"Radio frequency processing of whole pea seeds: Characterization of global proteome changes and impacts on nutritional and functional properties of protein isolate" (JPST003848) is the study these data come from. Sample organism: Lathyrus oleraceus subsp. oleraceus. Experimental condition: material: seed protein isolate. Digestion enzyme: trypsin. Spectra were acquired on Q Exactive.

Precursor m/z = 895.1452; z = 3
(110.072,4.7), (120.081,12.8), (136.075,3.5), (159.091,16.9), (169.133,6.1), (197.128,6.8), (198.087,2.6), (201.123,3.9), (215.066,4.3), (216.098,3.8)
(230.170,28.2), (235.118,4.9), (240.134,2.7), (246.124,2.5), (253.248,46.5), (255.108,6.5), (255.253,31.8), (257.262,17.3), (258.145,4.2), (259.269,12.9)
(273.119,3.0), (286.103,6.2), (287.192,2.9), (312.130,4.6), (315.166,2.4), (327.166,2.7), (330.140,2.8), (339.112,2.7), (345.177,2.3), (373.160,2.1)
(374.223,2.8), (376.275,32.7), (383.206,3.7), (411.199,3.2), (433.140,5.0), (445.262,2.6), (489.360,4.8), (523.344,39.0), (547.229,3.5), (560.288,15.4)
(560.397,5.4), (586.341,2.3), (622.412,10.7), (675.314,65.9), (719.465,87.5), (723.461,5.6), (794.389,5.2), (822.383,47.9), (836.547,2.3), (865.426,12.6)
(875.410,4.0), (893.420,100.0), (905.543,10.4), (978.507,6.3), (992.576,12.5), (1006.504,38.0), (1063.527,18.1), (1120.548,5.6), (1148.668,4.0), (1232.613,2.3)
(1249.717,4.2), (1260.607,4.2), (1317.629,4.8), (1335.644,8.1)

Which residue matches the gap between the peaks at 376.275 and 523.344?
Here the gap is 147.069, a match for phenylalanine (F) with its residue mass of 147.068.

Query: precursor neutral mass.
A neutral mass of 2682.414 Da follows from (m/z − 1.00728) × 3.

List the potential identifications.
* [+229.1629]-GSADDFAIGGTGGVTGVSWPVFK[+229.1629] 99%

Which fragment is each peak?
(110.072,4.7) unassigned, (120.081,12.8) Imm-F, (136.075,3.5) unassigned, (159.091,16.9) Imm-W, (169.133,6.1) int(PV-CO), (197.128,6.8) int(PV), (198.087,2.6) int(GGT-H2O), (201.123,3.9) int(VT), (215.066,4.3) unassigned, (216.098,3.8) int(GGT)
(230.170,28.2) whole tag, (235.118,4.9) unassigned, (240.134,2.7) int(GVT-H2O), (246.124,2.5) unassigned, (253.248,46.5) unassigned, (255.108,6.5) unassigned, (255.253,31.8) unassigned, (257.262,17.3) unassigned, (258.145,4.2) int(GVT), (259.269,12.9) unassigned
(273.119,3.0) int(GGTG), (286.103,6.2) unassigned, (287.192,2.9) b1+, (312.130,4.6) unassigned, (315.166,2.4) int(TGGV), (327.166,2.7) unassigned, (330.140,2.8) unassigned, (339.112,2.7) unassigned, (345.177,2.3) int(TGVS), (373.160,2.1) unassigned
(374.223,2.8) b2+, (376.275,32.7) y1+, (383.206,3.7) int(WPV), (411.199,3.2) unassigned, (433.140,5.0) unassigned, (445.262,2.6) b3+, (489.360,4.8) unassigned, (523.344,39.0) y2+, (547.229,3.5) unassigned, (560.288,15.4) b4+
(560.397,5.4) unassigned, (586.341,2.3) unassigned, (622.412,10.7) y3+, (675.314,65.9) b5+, (719.465,87.5) y4+, (723.461,5.6) unassigned, (794.389,5.2) a6+, (822.383,47.9) b6+, (836.547,2.3) unassigned, (865.426,12.6) a7+
(875.410,4.0) b7-H2O+, (893.420,100.0) b7+, (905.543,10.4) y5+, (978.507,6.3) a8+, (992.576,12.5) y6+, (1006.504,38.0) b8+, (1063.527,18.1) b9+, (1120.548,5.6) b10+, (1148.668,4.0) y8+, (1232.613,2.3) unassigned
(1249.717,4.2) y9+, (1260.607,4.2) b12-H2O+, (1317.629,4.8) b13-H2O+, (1335.644,8.1) b13+

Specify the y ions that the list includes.
y1, y2, y3, y4, y5, y6, y8 and y9.

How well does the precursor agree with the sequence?
Error +2.9 ppm vs. calculated m/z 895.1426.

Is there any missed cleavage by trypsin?
None were missed.